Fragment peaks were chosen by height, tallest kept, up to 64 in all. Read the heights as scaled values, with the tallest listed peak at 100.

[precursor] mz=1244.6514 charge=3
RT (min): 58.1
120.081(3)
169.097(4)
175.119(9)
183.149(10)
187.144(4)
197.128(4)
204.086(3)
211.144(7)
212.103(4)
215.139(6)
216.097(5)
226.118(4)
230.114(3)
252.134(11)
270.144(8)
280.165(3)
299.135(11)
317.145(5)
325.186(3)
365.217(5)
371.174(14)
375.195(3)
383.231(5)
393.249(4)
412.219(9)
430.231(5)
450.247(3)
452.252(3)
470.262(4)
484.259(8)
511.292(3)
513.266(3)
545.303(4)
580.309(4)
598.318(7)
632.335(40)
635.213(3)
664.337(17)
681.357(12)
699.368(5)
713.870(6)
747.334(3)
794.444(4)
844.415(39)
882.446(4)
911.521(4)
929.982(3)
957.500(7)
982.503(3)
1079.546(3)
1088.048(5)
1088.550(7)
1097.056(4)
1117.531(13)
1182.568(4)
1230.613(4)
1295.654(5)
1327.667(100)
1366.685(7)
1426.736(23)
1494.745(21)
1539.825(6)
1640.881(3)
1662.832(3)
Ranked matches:
1. STTDN[+0.9840]DIALLHLAQPATLSQTIVPIC[+57.0215]LPDSGLAER: probable, 90%
PTMs: deamidation on N5 and carbamidomethylation on C26; Bond coverage: 20 of 34; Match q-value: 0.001; Taxon: Homo sapiens; Order not fixed by the main ion series: S1-D6, I7-H11, P15-A16, L18-S19, P28-D29, G31-L32, A33-E34
Annotation: 169.097 is int(PA) | 175.119 is y1 | 183.149 is int(PI-CO) | 187.144 is int(TL-CO) | 197.128 is int(VP) | 211.144 is int(PI) | 212.103 is int(QT-H2O) | 215.139 is int(TL) | 216.097 is int(SQ) | 226.118 is int(QP) | 230.114 is int(QT) | 252.134 is int(PAT-H2O) | 270.144 is int(PAT) | 299.135 is int(SQT-H2O) | 317.145 is int(SQT) | 371.174 is int(PIC[+57.0215]) | 375.195 is y3 | 383.231 is int(PATL) | 430.231 is int(TLSQ) | 450.247 is int(HLAQ) | 470.262 is int(PATLS) | 484.259 is int(PIC[+57.0215]L) | 545.303 is y5 | 598.318 is int(PATLSQ) | 632.335 is y6 | 635.213 is b6 | 664.337 is y12++ | 713.870 is y13++ | 844.415 is y8 | 882.446 is b17++ | 929.982 is b18-H2O++ | 957.500 is y9 | 982.503 is b19++ | 1088.048 is b21-H2O++ | 1088.550 is b21-NH3++ | 1097.056 is b21++ | 1117.531 is y10 | 1182.568 is b11 | 1230.613 is y11 | 1295.654 is b12 | 1327.667 is y12 | 1366.685 is b13 | 1426.736 is y13 | 1494.745 is b14 | 1539.825 is y14 | 1640.881 is y15 | 1662.832 is b16

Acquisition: Sample organism: Homo sapiens. Dental calculus (5–10 mg) demineralized in 0.5 M EDTA, lysed in SDS/DTT buffer, FASP with urea washes, iodoacetamide alkylation, overnight trypsin digestion, C18 StageTip cleanup; label-free LC-MS/MS on a Q Exactive HF-X. Experimental condition: material: dental calculus; extract: EDTA demineralization, FASP tryptic digest. The protease used was trypsin.